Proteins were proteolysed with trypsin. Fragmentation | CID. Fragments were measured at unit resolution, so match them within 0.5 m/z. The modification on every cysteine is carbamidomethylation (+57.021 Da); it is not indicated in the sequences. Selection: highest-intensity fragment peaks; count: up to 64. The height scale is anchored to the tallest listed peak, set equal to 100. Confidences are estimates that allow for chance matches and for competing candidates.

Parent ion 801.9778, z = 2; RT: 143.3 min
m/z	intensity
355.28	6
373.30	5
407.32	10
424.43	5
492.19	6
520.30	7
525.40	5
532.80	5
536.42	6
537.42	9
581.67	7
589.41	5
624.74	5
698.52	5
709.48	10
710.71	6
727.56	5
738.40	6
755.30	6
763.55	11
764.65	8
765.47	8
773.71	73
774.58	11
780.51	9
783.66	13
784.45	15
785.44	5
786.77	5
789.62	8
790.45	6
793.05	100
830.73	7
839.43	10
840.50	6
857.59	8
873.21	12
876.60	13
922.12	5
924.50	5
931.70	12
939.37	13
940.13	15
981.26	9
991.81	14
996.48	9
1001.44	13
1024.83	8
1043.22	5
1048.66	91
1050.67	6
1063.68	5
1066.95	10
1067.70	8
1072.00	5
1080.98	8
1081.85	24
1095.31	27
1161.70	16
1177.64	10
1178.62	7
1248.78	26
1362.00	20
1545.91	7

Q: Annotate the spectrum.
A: 373.30 y3 +LLK; 536.42 y4 +Y; 763.55 y6 +NL; 876.60 y7 +L; 991.81 y8 +D; 1048.66 y9 +G; 1161.70 y10 +I; 1248.78 y11 +S; 1362.00 y12 +L; 727.56 b7; 840.50 b8 +L; 1067.70 b10 +NL; 424.43 b4-H2O; 537.42 b5-H2O; 709.48 b7-H2O; 1050.67 b10-NH3; 793.05 p-H2O++

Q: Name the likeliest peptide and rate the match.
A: QLLSIGDLNLYLLK
ID confidence: 0.99

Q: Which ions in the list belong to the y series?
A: y3, y4, y6, y7, y8, y9, y10, y11 and y12.